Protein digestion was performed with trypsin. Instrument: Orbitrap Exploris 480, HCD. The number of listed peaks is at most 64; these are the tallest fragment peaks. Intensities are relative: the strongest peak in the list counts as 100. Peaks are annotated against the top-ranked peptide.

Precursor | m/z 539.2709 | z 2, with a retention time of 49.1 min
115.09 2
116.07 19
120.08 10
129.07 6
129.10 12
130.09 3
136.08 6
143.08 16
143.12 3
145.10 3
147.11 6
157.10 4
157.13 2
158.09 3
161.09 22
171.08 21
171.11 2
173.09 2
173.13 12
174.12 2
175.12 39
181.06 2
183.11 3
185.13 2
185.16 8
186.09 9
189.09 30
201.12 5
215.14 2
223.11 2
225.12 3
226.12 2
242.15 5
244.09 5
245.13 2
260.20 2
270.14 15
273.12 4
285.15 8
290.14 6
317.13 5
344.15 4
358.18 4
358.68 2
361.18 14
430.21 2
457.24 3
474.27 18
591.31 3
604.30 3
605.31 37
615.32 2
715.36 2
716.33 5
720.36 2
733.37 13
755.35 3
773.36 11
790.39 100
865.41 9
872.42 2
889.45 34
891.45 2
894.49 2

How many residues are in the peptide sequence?
The peptide has 10 residues.

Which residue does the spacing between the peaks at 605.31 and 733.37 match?
The residue mass of glutamine (Q) is 128.06, which matches the gap of 128.06.

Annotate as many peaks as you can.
{"129.10": "VG-CO internal", "157.10": "VG internal", "157.13": "LA-CO internal", "158.09": "y1-NH3+", "161.09": "a2+", "171.08": "b2-H2O+", "173.13": "TV-CO internal", "175.12": "y1+", "183.11": "TV-H2O internal", "185.13": "LA internal", "186.09": "GQ internal", "189.09": "b2+", "201.12": "TV internal", "245.13": "ML internal", "270.14": "b3-H2O+", "273.12": "y2-NH3+", "285.15": "VGQ internal", "290.14": "y2+", "317.13": "GQM internal", "344.15": "y3-NH3+", "358.18": "y6-H2O++", "361.18": "y3+", "430.21": "GQML internal", "457.24": "y4-NH3+", "474.27": "y4+", "605.31": "y5+", "715.36": "y6-H2O+", "716.33": "y6-NH3+", "733.37": "y6+", "773.36": "y7-NH3+", "790.39": "y7+", "872.42": "y8-NH3+", "889.45": "y8+"}

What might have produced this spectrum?
STVGQMLADR [almost certain]

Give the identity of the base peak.
For m/z 790.39, the assignment is y7+: the last 7 residues (GQMLADR), charge 1+.

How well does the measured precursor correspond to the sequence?
With a calculated m/z of 539.2715, the error comes to -1.1 ppm.

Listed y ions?
y1, y2, y3, y4, y5, y6, y7 and y8.